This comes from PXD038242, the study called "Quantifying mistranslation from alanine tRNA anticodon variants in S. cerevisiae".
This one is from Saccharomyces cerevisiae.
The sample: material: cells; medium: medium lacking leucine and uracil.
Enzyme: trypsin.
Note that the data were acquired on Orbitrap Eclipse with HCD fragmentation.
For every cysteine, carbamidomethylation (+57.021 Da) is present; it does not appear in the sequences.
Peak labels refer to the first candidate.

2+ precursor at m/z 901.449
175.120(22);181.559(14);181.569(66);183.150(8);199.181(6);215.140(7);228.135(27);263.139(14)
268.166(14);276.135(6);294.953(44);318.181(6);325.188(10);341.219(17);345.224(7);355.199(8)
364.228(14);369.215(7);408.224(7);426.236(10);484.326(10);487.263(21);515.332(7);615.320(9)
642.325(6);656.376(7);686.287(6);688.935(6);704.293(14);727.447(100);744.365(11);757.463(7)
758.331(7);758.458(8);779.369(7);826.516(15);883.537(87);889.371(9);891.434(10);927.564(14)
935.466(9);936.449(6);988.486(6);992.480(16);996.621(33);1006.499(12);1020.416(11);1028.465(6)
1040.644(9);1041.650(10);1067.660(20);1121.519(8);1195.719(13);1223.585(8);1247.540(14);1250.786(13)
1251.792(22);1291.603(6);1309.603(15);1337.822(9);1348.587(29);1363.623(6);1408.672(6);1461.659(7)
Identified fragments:
- y1, 175.120
- y5, 758.331
- y6, 889.371
- y7, 1020.416
- y9, 1247.540
- y10, 1348.587
- b2, 228.135
- b3, 341.219
- y12-NH3++, 779.369
Candidate peptides:
  LNLLTGK[Acetyl]MMFECFR (99%)
Modified residues: acetylation on K7; Formula: C80H128N20O21S3; Intensity explained: 15%; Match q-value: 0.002; Measured neutral mass: 1800.883 Da; Order taken from the database: L1-N2, G6-K7, F10-F13